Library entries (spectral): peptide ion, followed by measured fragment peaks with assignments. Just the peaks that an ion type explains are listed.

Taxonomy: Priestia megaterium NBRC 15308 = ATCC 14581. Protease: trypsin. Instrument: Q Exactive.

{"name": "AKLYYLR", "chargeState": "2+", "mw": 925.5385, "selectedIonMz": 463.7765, "masses": [84.081,86.097,136.076,175.119,183.112,200.139,288.202,295.212,313.224,451.266,614.329,727.414], "heights": [100,75,36,16,7,20,3,7,5,5,16,14], "ion": ["immonium K-NH3","immonium L/I","immonium Y","y1","b2-NH3","b2","y2","b3-H2O","b3","y3","y4","y5"]}
Assignment confidence: 98%

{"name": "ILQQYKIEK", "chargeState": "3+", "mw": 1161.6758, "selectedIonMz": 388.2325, "masses": [84.045,84.081,86.097,101.071,129.102,130.086,136.076,147.113,199.180,242.149,258.144,276.152,292.165,371.231,459.756,517.337,680.394,919.491], "heights": [6,25,100,3,30,13,7,14,12,4,6,2,4,1,3,1,3,5], "ion": ["immonium E-H2O","immonium K-NH3","immonium L/I","immonium Q","y1-H2O","y1-NH3","immonium Y","y1","a2","int(LQ)","y2-H2O","y2","int(YK)","y3-H2O","y7-H2O++","y4","y5","y7-NH3"]}
Assignment confidence: 98%

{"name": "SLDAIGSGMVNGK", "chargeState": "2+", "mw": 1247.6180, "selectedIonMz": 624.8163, "masses": [87.056,129.102,130.086,147.113,157.134,159.076,173.128,183.113,185.129,186.123,187.071,201.123,204.134,229.118,298.139,300.154,301.151,316.150,318.178,333.121,359.193,369.176,387.188,400.217,417.245,605.308,749.357], "heights": [5,18,4,4,15,5,100,6,3,4,7,40,8,3,4,4,7,48,13,1,4,7,10,1,5,4,12], "ion": ["immonium N","y1-H2O","y1-NH3","y1","int(AI-CO)","int(DA-CO)","a2","b2-H2O","int(AI)","y2-H2O","int(DA)","b2","y2","int(LD)","b3-H2O","int(LDA)","y3-NH3","b3","y3","int(GSGM)","a4","b4-H2O","b4","y4-NH3","y4","y6","y8"]}
Assignment confidence: 99%